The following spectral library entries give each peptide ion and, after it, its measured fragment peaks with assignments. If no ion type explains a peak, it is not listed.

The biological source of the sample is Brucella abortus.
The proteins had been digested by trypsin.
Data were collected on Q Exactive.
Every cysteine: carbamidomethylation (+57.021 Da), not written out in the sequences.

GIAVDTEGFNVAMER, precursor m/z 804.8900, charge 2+
143.118  54 (a2)
171.113  54 (b2)
175.119  12 (y1)
189.089  1 (internal DT-CO)
199.072  2 (internal DT-H2O)
215.103  2 (internal VD)
217.082  4 (internal DT)
242.150  72 (b3)
286.140  13 (internal AVD)
304.161  6 (y2)
313.223  9 (a4)
341.220  5 (b4)
435.201  10 (y3)
506.240  20 (y4)
605.308  7 (y5)
625.779  2 (y11-H2O++)
675.311  2 (y12-H2O++)
719.353  21 (y6)
796.380  2 (precursor-NH3++)
866.423  17 (y7)
923.443  84 (y8)
1034.476  4 (y9-H2O)
1052.487  37 (y9)
1135.514  2 (y10-H2O)
1153.535  49 (y10)
1250.541  11 (y11-H2O)
1268.561  100 (y11)
1349.617  2 (y12-H2O)
1367.631  19 (y12)
1438.672  13 (y13)
Match confidence: 99%

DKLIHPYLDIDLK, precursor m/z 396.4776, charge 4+
129.103  100 (y1-H2O)
130.086  54 (y1-NH3)
147.113  81 (y1)
226.118  18 (b2-H2O)
233.128  33 (internal PY-CO)
244.130  16 (b2)
260.198  93 (y2)
261.123  20 (internal PY)
339.202  11 (b3-H2O)
357.215  20 (b3)
364.234  18 (internal LIH)
375.223  53 (y3)
434.238  16 (b7++)
489.234  52 (internal PYLD)
607.358  38 (b5)
Match confidence: 99%